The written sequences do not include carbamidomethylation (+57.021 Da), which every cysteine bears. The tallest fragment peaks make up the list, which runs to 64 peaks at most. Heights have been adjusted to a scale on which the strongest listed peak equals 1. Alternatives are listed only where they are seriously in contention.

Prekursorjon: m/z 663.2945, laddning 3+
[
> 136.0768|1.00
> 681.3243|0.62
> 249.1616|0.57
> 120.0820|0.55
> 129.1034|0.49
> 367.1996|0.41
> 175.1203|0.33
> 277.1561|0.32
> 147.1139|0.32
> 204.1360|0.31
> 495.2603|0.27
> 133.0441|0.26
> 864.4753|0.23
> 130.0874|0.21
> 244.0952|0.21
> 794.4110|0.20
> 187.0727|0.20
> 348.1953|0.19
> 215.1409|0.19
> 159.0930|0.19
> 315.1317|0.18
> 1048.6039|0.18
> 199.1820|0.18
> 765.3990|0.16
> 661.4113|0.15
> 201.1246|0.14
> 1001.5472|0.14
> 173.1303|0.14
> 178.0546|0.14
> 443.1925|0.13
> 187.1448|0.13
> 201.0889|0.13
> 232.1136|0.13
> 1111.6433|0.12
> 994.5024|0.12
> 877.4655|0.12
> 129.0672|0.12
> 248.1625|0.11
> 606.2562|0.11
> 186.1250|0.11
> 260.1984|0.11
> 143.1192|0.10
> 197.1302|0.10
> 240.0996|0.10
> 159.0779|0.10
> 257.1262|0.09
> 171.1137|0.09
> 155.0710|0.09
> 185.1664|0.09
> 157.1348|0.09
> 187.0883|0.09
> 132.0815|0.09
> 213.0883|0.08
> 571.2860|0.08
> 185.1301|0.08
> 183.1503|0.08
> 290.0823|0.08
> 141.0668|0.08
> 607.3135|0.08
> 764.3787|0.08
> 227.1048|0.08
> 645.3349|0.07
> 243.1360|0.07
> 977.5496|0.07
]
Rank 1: ADQQYECVAEIGEGAYGK [near certain, 99%]
Error: -0.6 ppm | Explained intensity: 43% | Backbone bonds with an ion: 10 of 17 | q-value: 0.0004 | Observed mass: 1986.862 Da | Order not fixed by the main ion series: A1-D2, E6-E10, G12-E13, G14-A15
Marked peaks:
- y1-H2O+, 129.1034
- y1-NH3+, 130.0874
- immonium C(cam), 133.0441
- immonium Y, 136.0768
- y1+, 147.1139
- a2+, 159.0779
- y2-H2O+, 186.1250
- b2+, 187.0727
- y2+, 204.1360
- internal GEG, 244.0952
- b3+, 315.1317
- y3+, 367.1996
- b4+, 443.1925
- y5+, 495.2603
- b5+, 606.2562
- y7+, 681.3243
- y8+, 794.4110

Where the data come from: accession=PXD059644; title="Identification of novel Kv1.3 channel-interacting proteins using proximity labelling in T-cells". The sample material stems from Homo sapiens. Proteins were proteolysed with trypsin. Which instrument? Q Exactive. Processing: isotope clusters collapsed and converted to charge 1; other peaks left as measured.